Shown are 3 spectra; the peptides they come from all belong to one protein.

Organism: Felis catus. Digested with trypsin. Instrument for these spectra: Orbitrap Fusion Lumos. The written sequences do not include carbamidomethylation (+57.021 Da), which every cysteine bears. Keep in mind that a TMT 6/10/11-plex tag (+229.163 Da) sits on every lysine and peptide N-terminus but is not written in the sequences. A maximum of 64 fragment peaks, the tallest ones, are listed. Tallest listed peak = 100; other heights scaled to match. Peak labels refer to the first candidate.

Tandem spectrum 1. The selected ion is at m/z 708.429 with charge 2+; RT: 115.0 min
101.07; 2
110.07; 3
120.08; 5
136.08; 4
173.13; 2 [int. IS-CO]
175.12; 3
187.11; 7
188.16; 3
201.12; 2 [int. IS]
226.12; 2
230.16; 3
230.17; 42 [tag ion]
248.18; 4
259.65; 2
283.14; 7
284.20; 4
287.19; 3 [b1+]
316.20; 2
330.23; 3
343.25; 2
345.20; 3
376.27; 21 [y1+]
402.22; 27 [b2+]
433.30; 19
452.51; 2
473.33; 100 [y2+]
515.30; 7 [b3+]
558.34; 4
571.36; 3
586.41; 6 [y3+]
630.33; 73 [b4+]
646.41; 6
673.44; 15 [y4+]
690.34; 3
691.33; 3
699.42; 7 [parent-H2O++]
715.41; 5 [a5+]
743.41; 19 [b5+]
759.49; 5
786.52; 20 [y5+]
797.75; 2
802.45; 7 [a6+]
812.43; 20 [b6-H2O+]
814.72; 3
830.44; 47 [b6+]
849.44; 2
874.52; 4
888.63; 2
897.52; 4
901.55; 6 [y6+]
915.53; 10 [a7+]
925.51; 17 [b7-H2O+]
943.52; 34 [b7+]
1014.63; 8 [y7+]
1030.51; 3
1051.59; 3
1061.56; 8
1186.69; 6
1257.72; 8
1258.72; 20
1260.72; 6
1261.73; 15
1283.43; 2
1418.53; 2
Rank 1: GDLDISIPK
Probability correct: 99%

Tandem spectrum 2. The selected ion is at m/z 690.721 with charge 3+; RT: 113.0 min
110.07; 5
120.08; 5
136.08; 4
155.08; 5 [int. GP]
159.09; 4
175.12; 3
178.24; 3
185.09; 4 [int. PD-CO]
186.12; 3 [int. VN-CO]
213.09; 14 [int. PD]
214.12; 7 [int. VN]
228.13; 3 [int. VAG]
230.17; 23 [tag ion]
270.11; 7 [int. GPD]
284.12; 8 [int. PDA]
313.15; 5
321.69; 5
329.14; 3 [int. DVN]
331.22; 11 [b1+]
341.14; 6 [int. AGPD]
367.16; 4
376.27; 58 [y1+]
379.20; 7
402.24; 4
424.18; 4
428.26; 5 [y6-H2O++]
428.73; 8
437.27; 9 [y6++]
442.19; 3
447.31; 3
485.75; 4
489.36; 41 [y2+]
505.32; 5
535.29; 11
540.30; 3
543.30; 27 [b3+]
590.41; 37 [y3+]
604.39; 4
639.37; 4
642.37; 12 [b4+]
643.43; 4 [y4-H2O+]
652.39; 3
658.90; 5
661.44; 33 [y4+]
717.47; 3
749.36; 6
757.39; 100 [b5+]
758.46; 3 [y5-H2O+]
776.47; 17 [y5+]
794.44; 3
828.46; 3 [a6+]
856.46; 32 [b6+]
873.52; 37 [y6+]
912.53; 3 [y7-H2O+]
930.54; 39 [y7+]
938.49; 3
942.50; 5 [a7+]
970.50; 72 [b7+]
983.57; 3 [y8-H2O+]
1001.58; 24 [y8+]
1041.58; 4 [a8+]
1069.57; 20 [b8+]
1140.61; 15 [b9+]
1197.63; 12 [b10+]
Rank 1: TPDVDVNVAGPDATLK
Probability correct: 99%

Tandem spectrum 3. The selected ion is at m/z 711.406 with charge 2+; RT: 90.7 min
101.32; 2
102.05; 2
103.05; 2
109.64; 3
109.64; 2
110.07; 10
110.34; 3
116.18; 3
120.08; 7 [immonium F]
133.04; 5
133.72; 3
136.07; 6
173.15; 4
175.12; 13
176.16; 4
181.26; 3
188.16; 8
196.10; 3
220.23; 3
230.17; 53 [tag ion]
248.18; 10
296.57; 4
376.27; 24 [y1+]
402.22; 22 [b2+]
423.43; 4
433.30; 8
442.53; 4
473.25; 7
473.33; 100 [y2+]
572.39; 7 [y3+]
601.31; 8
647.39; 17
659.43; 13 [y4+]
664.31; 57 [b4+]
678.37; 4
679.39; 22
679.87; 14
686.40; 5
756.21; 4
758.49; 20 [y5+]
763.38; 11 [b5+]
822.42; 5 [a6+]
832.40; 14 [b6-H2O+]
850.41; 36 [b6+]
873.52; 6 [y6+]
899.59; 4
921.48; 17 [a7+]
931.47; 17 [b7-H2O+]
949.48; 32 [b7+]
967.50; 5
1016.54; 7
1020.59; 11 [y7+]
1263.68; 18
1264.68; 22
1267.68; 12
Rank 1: GDFDVSVPK
Probability correct: 99%

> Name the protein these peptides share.
AHNAK nucleoprotein (AHNAK, A0ABI8ARF9).